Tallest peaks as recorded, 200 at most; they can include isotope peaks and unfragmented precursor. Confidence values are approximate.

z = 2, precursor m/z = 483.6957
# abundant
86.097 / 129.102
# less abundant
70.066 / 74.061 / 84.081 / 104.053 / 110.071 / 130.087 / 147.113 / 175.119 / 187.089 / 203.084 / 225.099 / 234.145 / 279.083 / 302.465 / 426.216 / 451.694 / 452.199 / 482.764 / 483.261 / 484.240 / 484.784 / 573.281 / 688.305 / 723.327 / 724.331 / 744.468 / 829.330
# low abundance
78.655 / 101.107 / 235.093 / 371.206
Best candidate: MM(+15.99)DAMHSK
Match probability: 0.50
Other possibilities: M(+15.99)MDAMHSK - 0.50
Protein: Uncharacterized protein (A0A7M7TCF4)
Taxon: Nasonia vitripennis
Labelled peaks, taking the likeliest candidate: 147.11 [y1], 234.15 [y2], 371.21 [y3], 573.28 [y5], 688.31 [y6], 279.08 [b2], 129.10 [y1-H2O], 130.09 [y1-NH3], 451.69 [precursor-CH4SO++], 84.08 [K-NH3 immonium], 101.11 [K immonium], 104.05 [M immonium], 110.07 [H immonium], 452.20 [precursor-CH4SO++ 13C]

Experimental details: The sample was prepared from Nasonia vitripennis. Digestion of the proteins employed trypsin. The mass spectrometer was Q Exactive HF.